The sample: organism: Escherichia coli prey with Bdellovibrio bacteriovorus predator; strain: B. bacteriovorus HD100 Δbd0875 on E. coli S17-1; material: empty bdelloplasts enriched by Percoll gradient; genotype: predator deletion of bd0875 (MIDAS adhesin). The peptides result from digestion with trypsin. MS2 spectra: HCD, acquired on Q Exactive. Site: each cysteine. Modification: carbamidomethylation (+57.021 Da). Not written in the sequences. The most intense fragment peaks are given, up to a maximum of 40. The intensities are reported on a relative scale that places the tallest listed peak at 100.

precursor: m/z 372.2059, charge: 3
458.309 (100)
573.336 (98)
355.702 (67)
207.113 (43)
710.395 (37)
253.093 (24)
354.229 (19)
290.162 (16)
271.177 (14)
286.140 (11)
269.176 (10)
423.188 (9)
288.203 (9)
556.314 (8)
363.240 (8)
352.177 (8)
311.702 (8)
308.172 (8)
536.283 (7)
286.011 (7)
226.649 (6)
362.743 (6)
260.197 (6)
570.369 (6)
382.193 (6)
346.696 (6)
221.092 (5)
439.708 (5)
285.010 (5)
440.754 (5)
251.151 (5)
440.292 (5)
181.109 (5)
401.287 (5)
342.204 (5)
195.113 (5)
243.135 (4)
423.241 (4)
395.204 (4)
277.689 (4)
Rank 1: AYGIHDGLLR
Assignment confidence: 0.99
Modified residues: none; Elemental formula: C50H79N15O14; Calculated monoisotopic mass: 1113.5931 Da; Error: +2.5 ppm; Matched intensity: 72%; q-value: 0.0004; Neutral mass: 1113.596 Da; Order taken from the database: A1-Y2, G3-I4, L9-R10
Explained peaks: {"288.203": "y2", "401.287": "y3", "458.309": "y4", "573.336": "y5", "710.395": "y6", "355.702": "y6++", "440.754": "y8++", "271.177": "y2-NH3", "556.314": "y5-NH3", "346.696": "y6-H2O++", "207.113": "a2", "221.092": "internal YG", "251.151": "internal IH", "253.093": "internal HD", "286.140": "internal DGL", "308.172": "internal GIH"}